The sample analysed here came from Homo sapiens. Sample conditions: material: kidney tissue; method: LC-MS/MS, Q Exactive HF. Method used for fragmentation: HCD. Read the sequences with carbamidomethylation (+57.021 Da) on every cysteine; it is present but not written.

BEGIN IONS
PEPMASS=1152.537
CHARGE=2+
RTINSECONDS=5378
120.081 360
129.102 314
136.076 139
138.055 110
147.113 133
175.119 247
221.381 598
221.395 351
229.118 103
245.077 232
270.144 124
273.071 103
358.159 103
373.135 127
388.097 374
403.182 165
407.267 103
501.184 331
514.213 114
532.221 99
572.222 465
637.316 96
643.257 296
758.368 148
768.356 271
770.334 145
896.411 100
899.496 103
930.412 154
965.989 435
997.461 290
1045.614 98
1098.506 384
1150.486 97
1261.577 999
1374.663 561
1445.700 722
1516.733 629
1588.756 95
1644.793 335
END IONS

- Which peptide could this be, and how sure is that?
  SSLDEQGAAAIYTTQMDDFLK
Conf.: 99%

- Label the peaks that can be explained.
  147.11 y1 | 407.27 y3 | 637.32 y5 | 768.36 y6 | 896.41 y7 | 997.46 y8 | 1098.51 y9 | 1261.58 y10 | 1374.66 y11 | 1445.70 y12 | 1516.73 y13 | 1644.79 y15 | 403.18 b4 | 532.22 b5 | 930.41 b10 | 129.10 y1-H2O | 270.14 b3-H2O | 514.21 b5-H2O | 643.26 b6-NH3 | 770.33 b8-H2O | 229.12 LD internal | 245.08 DE internal | 358.16 LDE internal | 373.14 DEQ internal | 120.08 imm. F | 136.08 imm. Y

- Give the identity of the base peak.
  Peak m/z 1261.577 -> y10: the last 10 residues (YTTQMDDFLK), charge 1+.

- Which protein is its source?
  Villin-1 (VIL1, P09327), residues 70 to 90.

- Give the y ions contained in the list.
  y1, y3, y5, y6, y7, y8, y9, y10, y11, y12, y13 and y15.

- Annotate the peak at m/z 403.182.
  The peak at m/z 403.182 is assigned to b4, which represents the first 4 residues (SSLD), charge 1+.